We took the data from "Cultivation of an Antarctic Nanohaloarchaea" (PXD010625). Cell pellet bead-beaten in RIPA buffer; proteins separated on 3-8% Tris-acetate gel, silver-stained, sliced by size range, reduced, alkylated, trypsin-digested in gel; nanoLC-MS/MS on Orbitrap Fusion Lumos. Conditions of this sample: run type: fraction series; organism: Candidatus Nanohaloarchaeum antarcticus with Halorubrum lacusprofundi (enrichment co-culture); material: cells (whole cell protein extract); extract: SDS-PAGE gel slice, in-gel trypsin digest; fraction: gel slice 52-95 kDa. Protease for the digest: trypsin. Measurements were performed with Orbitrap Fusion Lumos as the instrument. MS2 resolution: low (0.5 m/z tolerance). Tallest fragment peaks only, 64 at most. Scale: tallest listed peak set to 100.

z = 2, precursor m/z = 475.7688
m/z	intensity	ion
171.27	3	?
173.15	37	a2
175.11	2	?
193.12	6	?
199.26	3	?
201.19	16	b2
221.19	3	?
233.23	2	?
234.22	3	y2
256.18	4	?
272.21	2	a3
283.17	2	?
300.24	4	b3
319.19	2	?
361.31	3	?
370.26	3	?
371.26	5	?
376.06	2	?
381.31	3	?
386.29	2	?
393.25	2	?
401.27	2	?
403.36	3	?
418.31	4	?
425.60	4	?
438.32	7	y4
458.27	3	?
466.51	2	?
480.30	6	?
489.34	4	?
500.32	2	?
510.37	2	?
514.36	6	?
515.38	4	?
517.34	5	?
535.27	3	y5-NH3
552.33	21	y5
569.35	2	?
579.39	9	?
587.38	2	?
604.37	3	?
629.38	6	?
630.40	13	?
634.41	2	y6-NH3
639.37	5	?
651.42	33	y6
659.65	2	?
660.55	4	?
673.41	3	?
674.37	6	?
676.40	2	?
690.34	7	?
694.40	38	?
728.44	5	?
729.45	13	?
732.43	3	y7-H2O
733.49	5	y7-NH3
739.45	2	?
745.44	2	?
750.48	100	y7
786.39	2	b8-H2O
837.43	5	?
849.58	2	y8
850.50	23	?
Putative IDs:
1) TVVVNGFSK - 99%
Modified residues: none
Chemical formula: C43H71N11O13
Precursor error: -0.2 ppm
Backbone bonds with an ion: 6 of 8
Precursor neutral mass: 949.523 Da